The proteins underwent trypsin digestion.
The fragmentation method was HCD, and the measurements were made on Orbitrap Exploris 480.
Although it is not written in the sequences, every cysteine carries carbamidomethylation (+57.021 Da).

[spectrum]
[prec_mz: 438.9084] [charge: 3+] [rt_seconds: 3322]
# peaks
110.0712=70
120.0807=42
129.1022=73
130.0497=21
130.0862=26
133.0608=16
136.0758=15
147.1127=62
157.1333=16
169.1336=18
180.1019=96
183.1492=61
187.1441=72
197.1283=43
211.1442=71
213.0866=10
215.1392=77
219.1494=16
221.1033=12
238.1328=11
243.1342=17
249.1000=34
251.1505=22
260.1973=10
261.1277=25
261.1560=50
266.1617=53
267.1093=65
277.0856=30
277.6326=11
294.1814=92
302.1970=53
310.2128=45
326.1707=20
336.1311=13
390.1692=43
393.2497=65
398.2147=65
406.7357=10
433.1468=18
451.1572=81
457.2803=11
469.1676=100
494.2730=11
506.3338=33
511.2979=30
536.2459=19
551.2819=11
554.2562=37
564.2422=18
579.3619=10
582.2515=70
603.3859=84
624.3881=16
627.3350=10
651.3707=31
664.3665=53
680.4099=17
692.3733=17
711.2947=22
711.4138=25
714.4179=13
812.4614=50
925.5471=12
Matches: {"LM(+15.99)EITSLLHKN": "secure, 99%"}
Formula: C57H99N15O18S
Calculated monoisotopic mass: 1313.7013 Da
Mass error: +1.6 ppm
Matched intensity: 21%
Backbone bonds with an ion: 9 of 10
Precursor neutral mass: 1313.703 Da
Residues whose order the peaks leave open: L1-M2
Identified fragments:
133.0608	y1+
261.1560	y2+
398.2147	y3+
511.2979	y4+
624.3881	y5+
711.4138	y6+
812.4614	y7+
406.7357	y7++
925.5471	y8+
261.1277	b2+
390.1692	b3+
494.2730	y4-NH3+
197.1283	b2-CH4SO+
326.1707	b3-CH4SO+
627.3350	b6-CH4SO+
110.0712	immonium H